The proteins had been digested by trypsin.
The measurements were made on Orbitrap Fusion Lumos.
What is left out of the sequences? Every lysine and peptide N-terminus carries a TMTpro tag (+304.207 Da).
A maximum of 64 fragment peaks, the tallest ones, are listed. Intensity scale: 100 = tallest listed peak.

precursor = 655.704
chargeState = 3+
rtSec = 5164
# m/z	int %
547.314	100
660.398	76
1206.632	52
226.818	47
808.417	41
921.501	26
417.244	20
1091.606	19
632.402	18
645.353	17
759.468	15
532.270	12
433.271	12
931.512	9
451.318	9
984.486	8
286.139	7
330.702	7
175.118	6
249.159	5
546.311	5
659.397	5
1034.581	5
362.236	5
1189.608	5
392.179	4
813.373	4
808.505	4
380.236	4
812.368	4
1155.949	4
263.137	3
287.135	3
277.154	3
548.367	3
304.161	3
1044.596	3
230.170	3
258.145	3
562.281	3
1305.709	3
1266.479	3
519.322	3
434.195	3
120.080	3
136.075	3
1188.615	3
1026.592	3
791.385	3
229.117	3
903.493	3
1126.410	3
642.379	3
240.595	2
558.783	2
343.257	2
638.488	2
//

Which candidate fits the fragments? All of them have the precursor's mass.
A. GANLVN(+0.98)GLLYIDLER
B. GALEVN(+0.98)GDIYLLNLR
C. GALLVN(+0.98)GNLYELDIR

Choose A, GANLVN(+0.98)GLLYIDLER. Matching b and y ions: 19 for A, 3 for B and 7 for C.

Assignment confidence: firm
Peak labels: 175.118 [y1]; 304.161 [y2]; 417.244 [y3]; 532.270 [y4]; 645.353 [y5]; 808.417 [y6]; 921.501 [y7]; 1034.581 [y8]; 1091.606 [y9]; 546.311 [y9^2+]; 1206.632 [y10]; 1305.709 [y11]; 362.236 [b1]; 433.271 [b2]; 547.314 [b3]; 660.398 [b4]; 759.468 [b5]; 931.512 [b7]; 1044.596 [b8]; 287.135 [y2-NH3]; 791.385 [y6-NH3]; 903.493 [y7-H2O]; 1188.615 [y10-H2O]; 1189.608 [y10-NH3]; 1026.592 [b8-H2O]; 519.322 [a3]; 632.402 [a4]; 229.117 [int ID]; 249.159 [int LY-CO]; 277.154 [int LY]; 286.139 [int N(+0.98)GL]; 392.179 [int YID]; 136.075 [imm. Y]